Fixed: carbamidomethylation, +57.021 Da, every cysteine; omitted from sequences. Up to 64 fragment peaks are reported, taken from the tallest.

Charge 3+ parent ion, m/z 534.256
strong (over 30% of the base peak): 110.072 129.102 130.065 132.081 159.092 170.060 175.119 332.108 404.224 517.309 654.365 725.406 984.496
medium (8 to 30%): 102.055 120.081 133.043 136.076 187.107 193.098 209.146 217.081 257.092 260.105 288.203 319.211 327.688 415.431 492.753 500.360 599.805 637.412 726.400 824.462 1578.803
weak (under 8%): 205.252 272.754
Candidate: WSEDVCVAHLTQR
Match confidence: high, 99%
Chemical formula: C68H105N21O22S; Theoretical neutral mass: 1599.7464 Da; Intensity explained: 61%; Protein: Dedicator of cytokinesis protein 1 (DOCK1, Q14185); Precursor neutral mass: 1599.746 Da
Labelled peaks:
175.119: y1
404.224: y3
517.309: y4
654.365: y5
327.688: y5++
725.406: y6
824.462: y7
984.496: y8
492.753: y8++
599.805: y10++
217.081: internal-SE
260.105: internal-VC
332.108: internal-SED
102.055: immonium E
110.072: immonium H
133.043: immonium C(cam)
159.092: immonium W

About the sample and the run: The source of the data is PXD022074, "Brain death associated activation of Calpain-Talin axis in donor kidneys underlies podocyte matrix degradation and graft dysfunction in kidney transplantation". Species of origin: Homo sapiens. The sample: run type: fraction series; material: kidney cortex biopsy, pooled; fraction: gel slice 05. Digestion protease: trypsin. Source instrument: Q Exactive HF.